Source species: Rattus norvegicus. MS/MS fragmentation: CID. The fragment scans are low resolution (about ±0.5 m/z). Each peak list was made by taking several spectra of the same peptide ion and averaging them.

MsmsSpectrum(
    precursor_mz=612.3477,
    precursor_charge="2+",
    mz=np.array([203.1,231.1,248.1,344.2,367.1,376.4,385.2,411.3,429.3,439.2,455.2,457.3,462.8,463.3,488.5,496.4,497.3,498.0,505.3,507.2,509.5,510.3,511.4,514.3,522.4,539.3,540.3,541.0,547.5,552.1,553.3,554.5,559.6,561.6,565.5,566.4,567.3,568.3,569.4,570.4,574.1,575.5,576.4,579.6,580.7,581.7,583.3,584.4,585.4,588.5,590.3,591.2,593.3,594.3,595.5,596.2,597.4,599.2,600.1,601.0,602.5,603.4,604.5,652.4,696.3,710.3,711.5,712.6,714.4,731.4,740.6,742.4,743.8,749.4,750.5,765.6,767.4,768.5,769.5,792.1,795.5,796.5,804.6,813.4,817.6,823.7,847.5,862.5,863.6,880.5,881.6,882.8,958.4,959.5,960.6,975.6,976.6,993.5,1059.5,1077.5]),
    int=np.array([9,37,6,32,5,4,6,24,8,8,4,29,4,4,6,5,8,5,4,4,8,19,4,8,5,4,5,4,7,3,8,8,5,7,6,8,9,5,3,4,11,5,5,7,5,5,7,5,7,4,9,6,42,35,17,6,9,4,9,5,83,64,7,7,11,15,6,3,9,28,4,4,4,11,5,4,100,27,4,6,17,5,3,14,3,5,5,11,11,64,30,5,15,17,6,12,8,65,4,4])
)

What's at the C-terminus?
Lysine, symbol K.

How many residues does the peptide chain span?
Length: 11 residues.

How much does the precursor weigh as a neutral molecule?
Using (m/z − 1.00728) × 2, the mass is 1222.681 Da.

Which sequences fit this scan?
TEILGTVVYTK [very strong]

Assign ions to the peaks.
a2 203.1, b2 231.1, y2 248.1, b3 344.2, y3 411.3, a4 429.3, b4-H2O 439.2, b4 457.3, y9²⁺ or b5-NH3 497.3, y4 510.3, y4+i 511.4, b5 514.3, b6-H2O 597.4, b7-H2O 696.3, y6 710.3, b7 714.4, y7-H2O 749.4, y7-H2O+i 750.5, y7 767.4, y7+i 768.5, b8-H2O 795.5, b8-H2O+i 796.5, b8 813.4, y8-H2O 862.5, y8 880.5, y8+i 881.6, y9-H2O 975.6, y9 993.5, b10-H2O 1059.5, b10 1077.5

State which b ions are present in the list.
b2, b3, b4, b5, b7, b8 and b10.